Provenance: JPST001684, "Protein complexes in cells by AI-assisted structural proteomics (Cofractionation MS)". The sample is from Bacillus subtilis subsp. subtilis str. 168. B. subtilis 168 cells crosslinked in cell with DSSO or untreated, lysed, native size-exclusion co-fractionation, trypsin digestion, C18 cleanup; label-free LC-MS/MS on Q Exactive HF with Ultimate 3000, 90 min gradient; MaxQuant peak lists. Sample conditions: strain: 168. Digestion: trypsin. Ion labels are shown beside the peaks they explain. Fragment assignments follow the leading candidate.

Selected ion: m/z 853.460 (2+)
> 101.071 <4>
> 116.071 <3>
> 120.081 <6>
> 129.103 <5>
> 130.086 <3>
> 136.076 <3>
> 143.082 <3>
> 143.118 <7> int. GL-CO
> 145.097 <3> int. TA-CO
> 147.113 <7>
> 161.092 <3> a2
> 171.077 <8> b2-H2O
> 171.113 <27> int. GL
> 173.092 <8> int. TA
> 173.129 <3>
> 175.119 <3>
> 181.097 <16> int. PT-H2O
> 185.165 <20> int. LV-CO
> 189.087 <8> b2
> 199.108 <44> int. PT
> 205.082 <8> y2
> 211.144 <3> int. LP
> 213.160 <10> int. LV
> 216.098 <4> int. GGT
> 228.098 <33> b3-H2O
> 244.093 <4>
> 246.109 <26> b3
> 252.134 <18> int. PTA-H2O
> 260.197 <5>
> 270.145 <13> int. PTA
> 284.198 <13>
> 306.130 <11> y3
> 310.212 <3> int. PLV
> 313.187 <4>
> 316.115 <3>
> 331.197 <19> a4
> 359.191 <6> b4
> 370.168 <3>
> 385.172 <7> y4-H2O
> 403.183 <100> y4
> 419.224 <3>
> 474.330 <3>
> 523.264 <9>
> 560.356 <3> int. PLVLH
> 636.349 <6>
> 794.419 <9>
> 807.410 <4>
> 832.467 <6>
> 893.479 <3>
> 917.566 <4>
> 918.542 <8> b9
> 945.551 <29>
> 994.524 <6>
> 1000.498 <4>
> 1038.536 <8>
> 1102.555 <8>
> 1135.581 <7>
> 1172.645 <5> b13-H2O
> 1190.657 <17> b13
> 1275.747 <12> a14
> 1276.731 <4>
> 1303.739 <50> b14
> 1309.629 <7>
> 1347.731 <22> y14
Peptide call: STGLPLVLHGGTGIPTAD, 0.99
Calculated monoisotopic mass: 1704.9046 Da | Share of listed intensity explained: 73% | Cleavages seen: 8 of 17 | Source protein: Probable fructose-bisphosphate aldolase (fbaA, P13243) | Location: 201-218 | Species: Bacillus subtilis | Neutral mass: 1704.905 Da | Termini: one end was not made by the enzyme | Order taken from the database: S1-T2, P5-H9, G10-G13, A17-D18